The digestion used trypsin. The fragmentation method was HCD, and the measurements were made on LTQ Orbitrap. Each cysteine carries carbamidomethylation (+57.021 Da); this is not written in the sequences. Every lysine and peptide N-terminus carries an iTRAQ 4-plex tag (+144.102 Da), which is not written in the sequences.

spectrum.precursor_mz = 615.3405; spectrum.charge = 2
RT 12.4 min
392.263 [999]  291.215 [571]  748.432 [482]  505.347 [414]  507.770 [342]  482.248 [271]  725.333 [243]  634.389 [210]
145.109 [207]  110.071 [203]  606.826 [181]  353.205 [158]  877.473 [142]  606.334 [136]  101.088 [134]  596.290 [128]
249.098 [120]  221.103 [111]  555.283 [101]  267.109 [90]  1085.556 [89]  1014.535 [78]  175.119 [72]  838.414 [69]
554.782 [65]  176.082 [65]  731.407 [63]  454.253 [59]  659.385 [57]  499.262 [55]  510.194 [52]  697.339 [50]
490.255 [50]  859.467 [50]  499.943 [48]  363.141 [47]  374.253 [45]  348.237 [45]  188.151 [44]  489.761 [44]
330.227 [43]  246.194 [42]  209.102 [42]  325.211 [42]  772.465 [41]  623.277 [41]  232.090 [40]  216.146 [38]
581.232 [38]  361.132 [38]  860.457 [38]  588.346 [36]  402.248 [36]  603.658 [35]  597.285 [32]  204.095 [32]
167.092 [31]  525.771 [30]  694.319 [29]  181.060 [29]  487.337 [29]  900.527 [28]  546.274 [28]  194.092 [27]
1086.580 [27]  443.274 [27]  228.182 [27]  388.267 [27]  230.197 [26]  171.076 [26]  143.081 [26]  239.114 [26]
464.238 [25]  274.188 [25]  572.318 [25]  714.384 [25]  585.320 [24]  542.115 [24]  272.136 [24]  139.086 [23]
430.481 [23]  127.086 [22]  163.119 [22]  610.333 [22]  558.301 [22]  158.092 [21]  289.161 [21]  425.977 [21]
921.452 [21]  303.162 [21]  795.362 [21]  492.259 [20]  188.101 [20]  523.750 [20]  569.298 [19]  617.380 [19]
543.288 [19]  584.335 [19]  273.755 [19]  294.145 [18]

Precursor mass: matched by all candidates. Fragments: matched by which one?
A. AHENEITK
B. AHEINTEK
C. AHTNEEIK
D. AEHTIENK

A, AHENEITK. Matched ions (b and y): 14 for A, 8 for B, 8 for C and 6 for D.

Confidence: 0.99
Ion assignments: immonium H 110.071, whole tag 145.109, a1 188.151, b1 216.146, internal HE-CO 239.114, internal HE-H2O 249.098, internal HE 267.109, y1-NH3 274.188, y1 291.215, a2 325.211, b2 353.205, y2-H2O 374.253, y2 392.263, a3 454.253, b3-H2O 464.238, b3 482.248, y3-H2O 487.337, y7-NH3(2+) 499.262, y3 505.347, y7(2+) 507.770, internal HENE 510.194, b4 596.290, p-H2O(2+) 606.334, p-NH3(2+) 606.826, y4 634.389, a5 697.339, b5 725.333, y5-NH3 731.407, y5 748.432, b6 838.414, y6-H2O 859.467, y6 877.473, b7-H2O 921.452, y7 1014.535